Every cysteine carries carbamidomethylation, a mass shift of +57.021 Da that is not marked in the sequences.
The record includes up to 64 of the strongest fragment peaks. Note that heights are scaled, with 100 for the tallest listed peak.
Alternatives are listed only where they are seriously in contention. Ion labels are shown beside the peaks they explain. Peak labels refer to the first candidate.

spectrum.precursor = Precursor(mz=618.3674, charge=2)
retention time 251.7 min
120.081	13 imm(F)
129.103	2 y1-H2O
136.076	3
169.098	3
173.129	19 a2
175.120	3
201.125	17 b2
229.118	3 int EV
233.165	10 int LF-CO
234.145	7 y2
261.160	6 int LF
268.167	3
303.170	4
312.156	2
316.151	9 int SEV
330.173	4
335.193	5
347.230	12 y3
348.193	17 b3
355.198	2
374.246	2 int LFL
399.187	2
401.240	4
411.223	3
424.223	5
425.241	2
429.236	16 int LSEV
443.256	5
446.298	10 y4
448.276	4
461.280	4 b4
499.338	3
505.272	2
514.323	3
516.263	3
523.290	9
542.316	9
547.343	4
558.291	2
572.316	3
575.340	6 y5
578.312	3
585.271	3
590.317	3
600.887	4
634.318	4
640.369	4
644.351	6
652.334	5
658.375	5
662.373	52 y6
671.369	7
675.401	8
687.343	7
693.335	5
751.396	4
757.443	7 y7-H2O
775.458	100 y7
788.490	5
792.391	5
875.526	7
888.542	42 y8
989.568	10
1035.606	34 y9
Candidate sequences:
1. SLFLLSEVISK: 99%
Modified residues: none
Elemental formula: C58H98N12O17
Monoisotopic mass: 1234.7173 Da
Backbone bonds with an ion: 8 of 10
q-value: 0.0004
Protein: Kinesin heavy chain, putative (BN1205_020810, B6KDN4)

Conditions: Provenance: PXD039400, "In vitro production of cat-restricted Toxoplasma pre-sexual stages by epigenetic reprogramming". Species listed for the study: Homo sapiens and Toxoplasma gondii RH. Experimental condition: strain: RH AP2XII-1 mAID / AP2XI-2 mAID; material: infected human foreskin fibroblast cells; genotype: AP2XII-1 and AP2XI-2 conditional double knockdown (auxin-inducible degron); treatment: indole-3-acetic acid (AP2 depletion); time: 48 h; medium: DMEM with 10% fetal bovine serum. Enzymatic digestion was performed using trypsin. The peptides were measured on Q Exactive HF.